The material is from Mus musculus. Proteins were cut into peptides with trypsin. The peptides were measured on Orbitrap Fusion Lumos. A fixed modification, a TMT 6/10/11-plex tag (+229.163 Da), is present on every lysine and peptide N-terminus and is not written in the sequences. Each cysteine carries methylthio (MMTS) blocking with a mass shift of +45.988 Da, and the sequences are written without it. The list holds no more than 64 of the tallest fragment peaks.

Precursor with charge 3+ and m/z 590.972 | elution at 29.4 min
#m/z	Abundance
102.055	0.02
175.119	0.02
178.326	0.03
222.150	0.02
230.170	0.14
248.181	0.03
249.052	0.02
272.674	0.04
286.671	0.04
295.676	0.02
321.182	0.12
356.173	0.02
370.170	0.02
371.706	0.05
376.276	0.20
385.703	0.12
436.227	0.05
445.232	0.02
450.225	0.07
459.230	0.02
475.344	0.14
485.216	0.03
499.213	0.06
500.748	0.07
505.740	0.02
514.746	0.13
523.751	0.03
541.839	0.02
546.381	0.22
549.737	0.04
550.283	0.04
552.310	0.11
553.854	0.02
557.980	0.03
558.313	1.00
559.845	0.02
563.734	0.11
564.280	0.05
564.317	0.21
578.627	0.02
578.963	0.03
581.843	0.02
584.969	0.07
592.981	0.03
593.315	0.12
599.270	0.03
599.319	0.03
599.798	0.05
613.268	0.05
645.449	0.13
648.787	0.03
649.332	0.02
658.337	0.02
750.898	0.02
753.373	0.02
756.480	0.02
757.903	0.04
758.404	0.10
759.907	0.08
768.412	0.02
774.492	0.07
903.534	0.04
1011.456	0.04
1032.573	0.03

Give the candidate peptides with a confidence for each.
GRES[Phospho]EEEVAVK 99%

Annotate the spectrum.
Imm-E	102.055
b2^2	222.150
tag ion	230.170
b3^2	286.671
b4-H3PO4^2	321.182
b4^2	370.170
y1	376.276
b5-H3PO4^2	385.703
b6-H3PO4^2	450.225
y2	475.344
b6^2	499.213
b7-H3PO4^2	514.746
y3	546.381
precursor-H3PO4^3	558.313
b7^2	563.734
b8-H3PO4^2	564.280
precursor-H2O^3	584.969
b9-H3PO4^2	599.798
b8^2	613.268
y4	645.449
b9^2	648.787
b10-H3PO4^2	649.332
y5-H2O	756.480
y5	774.492
y6	903.534
y7	1032.573

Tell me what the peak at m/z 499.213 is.
You are looking at b6^2 at m/z 499.213, which corresponds to the first 6 residues (GRESEE), charge 2+.

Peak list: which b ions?
b2, b3, b4, b6, b7, b8 and b9.

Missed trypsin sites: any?
It contains 1, located after R2.

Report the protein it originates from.
Histidine-rich calcium-binding protein (Hrc, Q9WVE4), residues 418 to 428.